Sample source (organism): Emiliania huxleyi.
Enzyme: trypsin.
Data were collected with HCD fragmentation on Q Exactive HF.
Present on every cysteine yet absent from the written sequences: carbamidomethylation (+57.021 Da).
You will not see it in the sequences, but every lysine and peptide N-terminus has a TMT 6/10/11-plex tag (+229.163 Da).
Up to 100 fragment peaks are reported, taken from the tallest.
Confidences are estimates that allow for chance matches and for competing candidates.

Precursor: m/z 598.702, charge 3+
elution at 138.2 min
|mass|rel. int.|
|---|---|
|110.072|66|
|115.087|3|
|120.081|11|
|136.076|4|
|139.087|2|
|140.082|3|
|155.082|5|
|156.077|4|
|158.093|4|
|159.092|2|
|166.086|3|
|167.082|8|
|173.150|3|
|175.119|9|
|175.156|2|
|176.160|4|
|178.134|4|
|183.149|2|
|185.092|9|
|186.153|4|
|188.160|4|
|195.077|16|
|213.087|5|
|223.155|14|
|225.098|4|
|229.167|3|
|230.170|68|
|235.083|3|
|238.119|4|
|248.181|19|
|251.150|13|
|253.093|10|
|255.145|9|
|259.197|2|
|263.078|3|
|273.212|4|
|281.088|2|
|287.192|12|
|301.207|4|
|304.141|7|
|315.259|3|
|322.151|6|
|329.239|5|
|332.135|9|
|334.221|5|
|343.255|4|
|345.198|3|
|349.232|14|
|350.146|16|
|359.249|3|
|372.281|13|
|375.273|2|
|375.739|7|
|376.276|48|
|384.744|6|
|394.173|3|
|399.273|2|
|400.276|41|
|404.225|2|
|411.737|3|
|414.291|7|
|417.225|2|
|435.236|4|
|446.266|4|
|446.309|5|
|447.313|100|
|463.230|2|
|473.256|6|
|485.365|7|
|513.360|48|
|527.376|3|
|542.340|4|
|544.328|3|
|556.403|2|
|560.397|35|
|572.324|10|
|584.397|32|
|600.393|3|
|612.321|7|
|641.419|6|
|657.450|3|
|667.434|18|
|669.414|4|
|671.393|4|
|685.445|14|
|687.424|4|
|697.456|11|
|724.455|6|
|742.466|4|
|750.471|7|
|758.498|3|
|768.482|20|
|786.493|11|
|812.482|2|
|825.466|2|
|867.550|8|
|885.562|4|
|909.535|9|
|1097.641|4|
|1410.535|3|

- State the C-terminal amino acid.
  Lysine (K).

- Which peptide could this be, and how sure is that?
  GLIATTVPDHLAK, 0.99

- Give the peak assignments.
  imm. H: 110.072
int(PD-CO): 185.092
int(PD): 213.087
int(HL-CO): 223.155
int(DH-CO): 225.098
cleaved tag: 230.170
int(HL): 251.150
int(DH): 253.093
a1: 259.197
b1: 287.192
y4^2: 349.232
int(PDH): 350.146
y1-NH3: 359.249
a2: 372.281
y1: 376.276
b2: 400.276
y6-H2O^2: 446.266
y2: 447.313
int(PDHL): 463.230
a3: 485.365
b3: 513.360
a4: 556.403
y3: 560.397
b4: 584.397
a5: 657.450
b5-H2O: 667.434
b5: 685.445
y4: 697.456
a6: 758.498
b6-H2O: 768.482
b6: 786.493
y5: 812.482
b7-H2O: 867.550
b7: 885.562
y6: 909.535
b9: 1097.641
Probably co-isolated: DQVVATLLDAHTQR (3+, m/z 599.33): y1 175.119, y3 404.225, b2 473.256, b3 572.324, y5 612.321, b4 671.393